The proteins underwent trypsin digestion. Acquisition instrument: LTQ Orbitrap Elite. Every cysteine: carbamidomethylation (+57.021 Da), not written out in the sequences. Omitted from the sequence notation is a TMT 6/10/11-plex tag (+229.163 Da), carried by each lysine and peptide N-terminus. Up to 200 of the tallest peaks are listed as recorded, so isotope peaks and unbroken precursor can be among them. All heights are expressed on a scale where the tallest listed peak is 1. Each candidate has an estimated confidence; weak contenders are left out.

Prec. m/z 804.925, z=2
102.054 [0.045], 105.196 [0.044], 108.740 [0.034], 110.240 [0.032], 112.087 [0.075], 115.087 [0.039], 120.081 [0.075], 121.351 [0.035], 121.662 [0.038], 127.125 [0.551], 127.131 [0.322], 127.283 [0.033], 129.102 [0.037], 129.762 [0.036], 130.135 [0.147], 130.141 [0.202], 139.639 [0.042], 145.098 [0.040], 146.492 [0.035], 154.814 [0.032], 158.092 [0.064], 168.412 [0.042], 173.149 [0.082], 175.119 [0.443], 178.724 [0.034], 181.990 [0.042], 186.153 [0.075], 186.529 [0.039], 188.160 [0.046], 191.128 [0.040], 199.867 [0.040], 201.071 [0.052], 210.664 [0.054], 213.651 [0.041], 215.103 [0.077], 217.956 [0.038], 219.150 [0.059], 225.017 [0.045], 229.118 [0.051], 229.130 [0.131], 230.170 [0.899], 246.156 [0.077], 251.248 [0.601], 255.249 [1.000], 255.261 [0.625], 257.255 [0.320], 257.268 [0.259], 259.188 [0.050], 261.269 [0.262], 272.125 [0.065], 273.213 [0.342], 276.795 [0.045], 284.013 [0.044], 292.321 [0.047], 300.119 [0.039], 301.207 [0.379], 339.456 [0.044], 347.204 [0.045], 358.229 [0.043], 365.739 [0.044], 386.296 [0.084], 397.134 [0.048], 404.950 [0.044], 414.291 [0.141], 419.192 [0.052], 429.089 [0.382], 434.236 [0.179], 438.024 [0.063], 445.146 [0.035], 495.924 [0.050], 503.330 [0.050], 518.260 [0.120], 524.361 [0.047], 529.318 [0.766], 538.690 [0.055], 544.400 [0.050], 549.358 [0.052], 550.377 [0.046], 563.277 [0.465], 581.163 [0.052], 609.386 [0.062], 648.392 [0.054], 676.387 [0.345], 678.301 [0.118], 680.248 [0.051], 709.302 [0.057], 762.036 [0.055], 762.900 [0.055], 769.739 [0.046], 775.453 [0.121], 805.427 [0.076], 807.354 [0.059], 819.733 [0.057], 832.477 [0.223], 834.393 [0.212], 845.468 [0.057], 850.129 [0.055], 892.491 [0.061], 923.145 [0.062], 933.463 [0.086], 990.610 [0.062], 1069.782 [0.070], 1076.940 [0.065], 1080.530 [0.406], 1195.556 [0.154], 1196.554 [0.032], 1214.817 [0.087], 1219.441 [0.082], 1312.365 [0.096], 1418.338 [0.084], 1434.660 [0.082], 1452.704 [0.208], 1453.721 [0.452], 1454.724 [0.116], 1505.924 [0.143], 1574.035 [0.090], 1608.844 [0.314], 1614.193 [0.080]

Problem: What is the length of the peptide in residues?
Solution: It contains 13 residues.

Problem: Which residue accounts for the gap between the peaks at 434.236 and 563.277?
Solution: Difference 129.041, in line with glutamate (E) (residue mass 129.043).

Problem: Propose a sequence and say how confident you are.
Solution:
#1 AIDFVGVDESTAR - secure, 99%

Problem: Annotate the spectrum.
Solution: 102.054 -> Imm-E, 112.087 -> Imm-R-17, 120.081 -> Imm-F, 127.125 -> reporter, 127.131 -> reporter, 130.135 -> reporter, 130.141 -> reporter, 158.092 -> y1-17, 175.119 -> y1, 229.130 -> y2-17, 230.170 -> cleaved tag, 246.156 -> y2, 272.125 -> internal GVD, 273.213 -> a1, 301.207 -> b1, 347.204 -> y3, 386.296 -> a2, 414.291 -> b2, 419.192 -> internal DFVG, 434.236 -> y4, 529.318 -> b3, 563.277 -> y5, 648.392 -> a4, 676.387 -> b4, 678.301 -> y6, 775.453 -> b5, 832.477 -> b6, 834.393 -> y8, 933.463 -> y9, 1080.530 -> y10, 1195.556 -> y11, 1196.554 -> y11 M+1, 1608.844 -> prec

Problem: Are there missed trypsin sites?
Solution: Missed cleavages: none.

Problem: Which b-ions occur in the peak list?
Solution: b1, b2, b3, b4, b5 and b6.

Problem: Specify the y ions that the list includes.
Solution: y1, y2, y3, y4, y5, y6, y8, y9, y10 and y11.

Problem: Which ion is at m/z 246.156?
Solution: m/z 246.156 is labelled y2, which refers to the last 2 residues (AR), charge 1+.